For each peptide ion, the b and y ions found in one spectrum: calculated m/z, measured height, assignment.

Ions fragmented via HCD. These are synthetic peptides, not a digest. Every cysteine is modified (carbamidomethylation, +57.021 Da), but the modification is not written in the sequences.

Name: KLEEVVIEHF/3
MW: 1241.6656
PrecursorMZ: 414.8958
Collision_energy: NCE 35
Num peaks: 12
166.086 77 y1+
242.186 12 b2+
273.140 4 y4++
300.174 2 b5++
303.145 100 y2+
371.229 10 b3+
432.188 24 y3+
500.271 31 b4+
545.272 40 y4+
599.340 35 b5+
644.340 15 y5+
698.408 4 b6+

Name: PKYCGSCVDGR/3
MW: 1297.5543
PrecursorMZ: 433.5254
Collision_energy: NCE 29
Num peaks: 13
175.119 6 y1+
226.155 12 b2+
232.140 82 y2+
303.637 11 y5++
347.167 100 y3+
389.218 4 b3+
446.236 66 y4+
549.249 4 b4+
601.258 13 y10++
606.270 51 b5+
693.302 22 b6+
750.320 5 y7+
853.333 15 b7+

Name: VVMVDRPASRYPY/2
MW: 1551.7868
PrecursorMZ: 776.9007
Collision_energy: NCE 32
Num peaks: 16
182.081 6 y1+
199.144 29 b2+
279.134 62 y2+
330.185 17 b3+
427.214 3 y7++
442.197 14 y3+
505.264 100 y8++
556.306 43 b10++
598.298 3 y4+
637.837 13 b11++
677.832 8 y11++
686.364 9 b12++
700.381 15 b6+
727.366 3 y12++
756.367 4 y6+
853.420 40 y7+

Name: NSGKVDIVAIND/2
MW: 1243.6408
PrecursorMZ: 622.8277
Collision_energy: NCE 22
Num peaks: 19
134.045 1 y1+
202.082 5 b2+
248.088 100 y2+
361.172 24 y3+
387.199 2 b4+
407.227 10 b8++
432.209 21 y4+
442.745 60 b9++
486.267 4 b5+
499.287 32 b10++
531.277 8 y5+
556.309 11 b11++
601.294 3 b6+
644.361 1 y6+
714.378 17 b7+
813.446 51 b8+
884.484 89 b9+
997.568 75 b10+
1043.573 4 y10+

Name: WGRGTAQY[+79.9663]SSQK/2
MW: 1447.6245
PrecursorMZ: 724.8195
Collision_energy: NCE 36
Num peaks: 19
147.113 91 y1+
275.171 23 y2+
362.203 35 y3+
400.209 37 b3+
449.235 31 y4+
457.231 8 b4+
500.705 19 b8++
544.221 8 b9++
558.278 19 b5+
629.315 34 b6+
631.780 8 y11++
692.265 19 y5+
757.374 100 b7+
891.361 6 y7+
1000.404 38 b8+
1049.430 17 y9+
1087.436 22 b9+
1174.468 28 b10+
1302.526 30 b11+

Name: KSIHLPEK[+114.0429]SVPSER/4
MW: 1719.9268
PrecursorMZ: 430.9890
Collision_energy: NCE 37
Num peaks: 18
175.119 20 y1+
233.642 4 b4++
244.627 15 y4++
290.184 1 b5++
304.162 4 y2+
329.218 2 b3+
391.194 28 y3+
403.232 1 b7++
466.277 28 b4+
488.246 100 y4+
524.301 1 b8++
579.361 13 b5+
587.315 3 y5+
628.336 2 y10++
674.347 5 y6+
805.457 3 b7+
916.485 1 y7+
1045.527 1 y8+